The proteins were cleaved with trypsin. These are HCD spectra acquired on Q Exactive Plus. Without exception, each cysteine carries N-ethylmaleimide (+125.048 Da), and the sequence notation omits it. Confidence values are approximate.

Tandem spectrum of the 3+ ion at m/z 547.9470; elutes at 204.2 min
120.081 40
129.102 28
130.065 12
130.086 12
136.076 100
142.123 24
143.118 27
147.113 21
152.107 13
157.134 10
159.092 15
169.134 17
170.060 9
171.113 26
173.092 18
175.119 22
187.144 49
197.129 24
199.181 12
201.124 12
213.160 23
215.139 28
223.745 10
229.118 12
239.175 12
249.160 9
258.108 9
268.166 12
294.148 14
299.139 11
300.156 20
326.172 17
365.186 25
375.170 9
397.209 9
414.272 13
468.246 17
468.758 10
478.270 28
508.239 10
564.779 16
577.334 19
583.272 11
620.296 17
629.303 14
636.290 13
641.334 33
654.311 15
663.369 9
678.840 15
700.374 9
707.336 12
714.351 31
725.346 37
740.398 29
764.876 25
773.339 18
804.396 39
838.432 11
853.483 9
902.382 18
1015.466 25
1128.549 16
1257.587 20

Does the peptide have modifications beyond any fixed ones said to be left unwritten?
No, nothing to report.

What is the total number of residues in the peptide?
13 residues.

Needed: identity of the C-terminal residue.
K (lysine).

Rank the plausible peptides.
LTAVELLEHNFCK (confident)

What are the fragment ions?
147.113 -> y1 | 375.170 -> y2 | 773.339 -> y5 | 902.382 -> y6 | 1015.466 -> y7 | 508.239 -> y7(2+) | 1128.549 -> y8 | 564.779 -> y8(2+) | 1257.587 -> y9 | 629.303 -> y9(2+) | 678.840 -> y10(2+) | 714.351 -> y11(2+) | 764.876 -> y12(2+) | 215.139 -> b2 | 129.102 -> y1-H2O | 130.086 -> y1-NH3 | 620.296 -> y9-H2O(2+) | 197.129 -> b2-H2O | 268.166 -> b3-H2O | 187.144 -> a2 | 300.156 -> AVE internal | 120.081 -> F immonium

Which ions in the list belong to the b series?
b2.

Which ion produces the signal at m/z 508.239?
The peak at m/z 508.239 is assigned to y7(2+), which represents the last 7 residues (LEHNFCK), charge 2+.

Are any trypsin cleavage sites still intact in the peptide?
Count: 0.